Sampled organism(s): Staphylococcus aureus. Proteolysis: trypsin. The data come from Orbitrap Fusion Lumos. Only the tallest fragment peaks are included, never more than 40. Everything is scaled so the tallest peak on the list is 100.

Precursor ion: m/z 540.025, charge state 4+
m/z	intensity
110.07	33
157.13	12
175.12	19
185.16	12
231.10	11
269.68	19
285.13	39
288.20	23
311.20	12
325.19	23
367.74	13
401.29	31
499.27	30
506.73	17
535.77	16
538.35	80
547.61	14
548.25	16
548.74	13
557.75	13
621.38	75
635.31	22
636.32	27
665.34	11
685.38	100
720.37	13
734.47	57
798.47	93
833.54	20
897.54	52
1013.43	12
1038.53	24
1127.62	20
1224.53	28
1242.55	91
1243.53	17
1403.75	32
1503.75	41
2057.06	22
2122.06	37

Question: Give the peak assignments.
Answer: 110.07 is Imm-H; 175.12 is y1; 231.10 is int TE; 269.68 is y4(2+); 285.13 is int FH; 288.20 is y2; 401.29 is y3; 499.27 is b5-H2O; 506.73 is b10-H2O(2+); 535.77 is parent-NH3(4+); 538.35 is y4; 547.61 is y14(3+); 557.75 is b11-NH3(2+); 621.38 is y5-CH4SO; 636.32 is b6-H2O; 665.34 is y11(2+); 685.38 is y5; 734.47 is y6-CH4SO; 798.47 is y6; 833.54 is y7-CH4SO; 897.54 is y7; 1013.43 is b10-NH3; 1127.62 is y9; 1243.53 is b12-NH3; 1503.75 is y13

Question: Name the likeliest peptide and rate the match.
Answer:
1) QGAIFHSSSDTEVIM[Oxidation]HLIR (almost certain)

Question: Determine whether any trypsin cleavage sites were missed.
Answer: Missed sites: 0.

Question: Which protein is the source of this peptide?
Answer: Amidophosphoribosyltransferase (purF, P65831), residues 128 to 146.

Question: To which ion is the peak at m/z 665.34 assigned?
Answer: Peak at m/z 665.34, assigned y11(2+): the last 11 residues (SDTEVIMHLIR), charge 2+.

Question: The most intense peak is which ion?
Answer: m/z 685.38 is due to y5, that is, the last 5 residues (MHLIR), charge 1+.